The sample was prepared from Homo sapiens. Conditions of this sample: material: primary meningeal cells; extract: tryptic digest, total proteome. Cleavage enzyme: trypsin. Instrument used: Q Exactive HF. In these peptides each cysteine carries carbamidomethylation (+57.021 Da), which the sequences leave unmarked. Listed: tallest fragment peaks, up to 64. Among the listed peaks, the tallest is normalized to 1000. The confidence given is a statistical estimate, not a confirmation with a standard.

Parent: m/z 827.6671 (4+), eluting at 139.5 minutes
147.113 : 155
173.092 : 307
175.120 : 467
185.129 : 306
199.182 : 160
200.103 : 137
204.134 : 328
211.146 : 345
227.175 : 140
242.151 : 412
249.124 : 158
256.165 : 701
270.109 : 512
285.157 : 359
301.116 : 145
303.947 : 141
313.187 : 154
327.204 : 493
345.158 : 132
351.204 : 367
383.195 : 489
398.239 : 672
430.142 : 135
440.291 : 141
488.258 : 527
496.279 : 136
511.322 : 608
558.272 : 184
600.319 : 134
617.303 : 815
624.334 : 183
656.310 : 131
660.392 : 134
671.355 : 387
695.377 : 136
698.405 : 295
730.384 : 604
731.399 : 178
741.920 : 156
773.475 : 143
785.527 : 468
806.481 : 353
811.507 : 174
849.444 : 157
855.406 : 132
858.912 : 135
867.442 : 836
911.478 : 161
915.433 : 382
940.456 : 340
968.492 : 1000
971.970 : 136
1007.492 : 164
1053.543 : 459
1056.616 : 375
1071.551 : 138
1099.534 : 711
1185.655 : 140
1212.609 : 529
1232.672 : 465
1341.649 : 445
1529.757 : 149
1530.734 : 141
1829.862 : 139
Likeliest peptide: AALAALCPGDLIQAINGESTELMTHLEAQNR [99%]
PTMs: only the fixed ones | Theoretical neutral mass: 3306.6337 Da | Intensity explained: 70% | Precursor neutral mass: 3306.639 Da | Order not fixed by the main ion series: A1-L3, P8-D10, I12-Q13, N16-E18, S19-T20, A28-N30
Marked peaks: y1 at 175.120, y4 at 488.258, y5 at 617.303, y6 at 730.384, y7 at 867.442, y8 at 968.492, y9 at 1099.534, y10 at 1212.609, y11 at 1341.649, y13 at 1529.757, y16 at 1829.862, y16 2+ at 915.433, y17 2+ at 971.970, y18 2+ at 1007.492, b3 at 256.165, b4 at 327.204, b5 at 398.239, b6 at 511.322, b7 at 671.355, b10 at 940.456, b11 at 1053.543, y7-H2O at 849.444, internal AL at 185.129, internal LI-CO at 199.182, internal QA at 200.103, internal LI at 227.175, internal IQ at 242.151, internal PGD at 270.109, internal ING at 285.157, internal NGE at 301.116, internal IQA at 313.187, internal ALC at 345.158, internal PGDL at 383.195, internal CPGD at 430.142, internal PGDLI at 496.279, internal PGDLIQ at 624.334